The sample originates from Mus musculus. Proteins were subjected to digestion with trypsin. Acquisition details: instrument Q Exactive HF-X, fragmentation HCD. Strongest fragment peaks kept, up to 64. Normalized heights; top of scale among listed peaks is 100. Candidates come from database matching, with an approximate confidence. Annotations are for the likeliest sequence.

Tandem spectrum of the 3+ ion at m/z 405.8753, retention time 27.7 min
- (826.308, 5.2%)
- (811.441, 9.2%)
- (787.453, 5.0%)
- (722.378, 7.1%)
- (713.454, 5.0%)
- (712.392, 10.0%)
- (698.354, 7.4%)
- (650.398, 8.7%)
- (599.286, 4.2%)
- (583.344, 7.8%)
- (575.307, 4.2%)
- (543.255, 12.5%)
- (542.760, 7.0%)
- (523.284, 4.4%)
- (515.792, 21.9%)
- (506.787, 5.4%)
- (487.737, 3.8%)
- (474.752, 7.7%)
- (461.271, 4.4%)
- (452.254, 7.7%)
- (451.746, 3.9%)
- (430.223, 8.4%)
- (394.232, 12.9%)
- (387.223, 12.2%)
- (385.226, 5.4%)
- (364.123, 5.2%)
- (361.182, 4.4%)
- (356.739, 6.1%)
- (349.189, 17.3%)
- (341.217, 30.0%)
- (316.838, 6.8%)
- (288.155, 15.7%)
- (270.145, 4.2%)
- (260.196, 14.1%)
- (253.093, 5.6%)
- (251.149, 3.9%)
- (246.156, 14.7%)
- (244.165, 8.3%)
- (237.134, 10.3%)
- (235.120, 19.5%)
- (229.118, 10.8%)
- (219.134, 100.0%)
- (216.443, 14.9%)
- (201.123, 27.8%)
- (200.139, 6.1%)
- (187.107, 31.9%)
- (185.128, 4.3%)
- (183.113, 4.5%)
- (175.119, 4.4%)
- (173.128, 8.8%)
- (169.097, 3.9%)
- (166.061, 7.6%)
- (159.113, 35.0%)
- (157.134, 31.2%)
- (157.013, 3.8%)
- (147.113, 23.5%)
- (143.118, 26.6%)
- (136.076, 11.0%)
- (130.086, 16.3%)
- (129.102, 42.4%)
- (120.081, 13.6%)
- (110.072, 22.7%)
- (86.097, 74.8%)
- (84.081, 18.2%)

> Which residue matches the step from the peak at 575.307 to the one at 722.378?
The residue mass of phenylalanine (F) is 147.068, which matches the gap of 147.071.

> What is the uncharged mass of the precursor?
It is 1214.604 Da, since (m/z − 1.00728) × 3 gives that value.

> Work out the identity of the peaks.
- 84.081: Imm-K-NH3
- 86.097: Imm-L/I
- 110.072: Imm-H
- 120.081: Imm-F
- 129.102: y1-H2O
- 130.086: y1-NH3
- 147.113: y1
- 260.196: y2
- 430.223: y7++
- 461.271: y4
- 487.737: y8++
- 542.760: y9-H2O++
- 543.255: y9-NH3++
- 575.307: y5
- 722.378: y6

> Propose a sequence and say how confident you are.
{"IQDHFNSNIK": "99%"}

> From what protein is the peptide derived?
ATP-dependent RNA helicase DDX25 (Ddx25, Q9QY15), residues 460 to 469.

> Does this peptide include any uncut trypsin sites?
No missed sites.

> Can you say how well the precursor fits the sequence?
Since the calculated m/z is 405.8754, the error works out to -0.3 ppm.